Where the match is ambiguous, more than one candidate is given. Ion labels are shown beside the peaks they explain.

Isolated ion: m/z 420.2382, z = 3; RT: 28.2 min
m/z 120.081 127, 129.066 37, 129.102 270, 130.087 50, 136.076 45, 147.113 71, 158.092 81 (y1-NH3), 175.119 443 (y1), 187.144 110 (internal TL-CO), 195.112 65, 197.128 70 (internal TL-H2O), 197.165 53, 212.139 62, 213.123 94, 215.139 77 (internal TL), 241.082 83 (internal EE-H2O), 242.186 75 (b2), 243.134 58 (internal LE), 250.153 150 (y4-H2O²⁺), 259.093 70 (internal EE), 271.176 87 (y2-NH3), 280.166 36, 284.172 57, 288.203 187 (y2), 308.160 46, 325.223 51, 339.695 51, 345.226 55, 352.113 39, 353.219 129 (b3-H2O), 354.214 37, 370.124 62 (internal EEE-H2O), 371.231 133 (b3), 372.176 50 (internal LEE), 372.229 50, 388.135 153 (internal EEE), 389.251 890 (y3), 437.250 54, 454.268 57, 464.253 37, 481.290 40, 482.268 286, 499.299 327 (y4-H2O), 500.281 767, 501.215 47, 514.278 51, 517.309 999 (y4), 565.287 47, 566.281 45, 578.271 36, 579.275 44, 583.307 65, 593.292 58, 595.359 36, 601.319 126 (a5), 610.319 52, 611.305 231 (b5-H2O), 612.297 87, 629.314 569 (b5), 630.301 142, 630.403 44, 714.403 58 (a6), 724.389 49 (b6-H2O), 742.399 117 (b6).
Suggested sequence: KLEEEIQTLR (prob. 99%)
Elemental formula: C54H95N15O19; Calculated monoisotopic mass: 1257.6929 Da; Precursor error: -0.1 ppm; Matched intensity: 62%; Bonds covered: 7 of 9; Observed mass: 1257.693 Da

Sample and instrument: Experimental condition: run type: standard. Frag. method: HCD. No biological sample was used; the peptides were synthesised.